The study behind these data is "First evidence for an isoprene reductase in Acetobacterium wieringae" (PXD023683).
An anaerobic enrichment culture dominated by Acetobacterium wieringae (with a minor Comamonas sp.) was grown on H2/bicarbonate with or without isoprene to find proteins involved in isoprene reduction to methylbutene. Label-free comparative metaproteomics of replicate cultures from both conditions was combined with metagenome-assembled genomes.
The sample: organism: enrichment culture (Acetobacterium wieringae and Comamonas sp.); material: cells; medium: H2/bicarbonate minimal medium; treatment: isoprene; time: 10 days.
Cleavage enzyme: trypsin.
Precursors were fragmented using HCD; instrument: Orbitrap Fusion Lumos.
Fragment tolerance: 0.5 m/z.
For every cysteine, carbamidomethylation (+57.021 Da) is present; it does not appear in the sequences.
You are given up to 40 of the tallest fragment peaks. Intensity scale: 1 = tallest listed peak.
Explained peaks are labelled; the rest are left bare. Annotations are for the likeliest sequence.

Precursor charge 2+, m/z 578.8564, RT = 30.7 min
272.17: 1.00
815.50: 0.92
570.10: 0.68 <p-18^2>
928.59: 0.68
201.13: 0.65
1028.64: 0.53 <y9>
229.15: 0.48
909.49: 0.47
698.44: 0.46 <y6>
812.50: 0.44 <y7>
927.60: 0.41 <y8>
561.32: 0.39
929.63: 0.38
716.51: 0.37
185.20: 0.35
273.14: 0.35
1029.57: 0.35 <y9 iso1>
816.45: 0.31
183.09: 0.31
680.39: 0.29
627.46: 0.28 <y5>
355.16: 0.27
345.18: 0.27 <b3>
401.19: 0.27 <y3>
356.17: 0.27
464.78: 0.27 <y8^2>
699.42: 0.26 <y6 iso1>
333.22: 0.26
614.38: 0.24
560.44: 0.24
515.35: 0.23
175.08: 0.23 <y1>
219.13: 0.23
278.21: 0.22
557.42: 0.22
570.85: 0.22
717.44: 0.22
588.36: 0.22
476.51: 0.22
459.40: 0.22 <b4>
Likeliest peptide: KTDNAIIIIR
Confidence: confident
Mods: none
Monoisotopic mass: 1155.6976 Da
Matched intensity: 32%
Bond coverage: 7 of 9
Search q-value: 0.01
Precursor neutral mass: 1155.698 Da
Order not fixed by the main ion series: none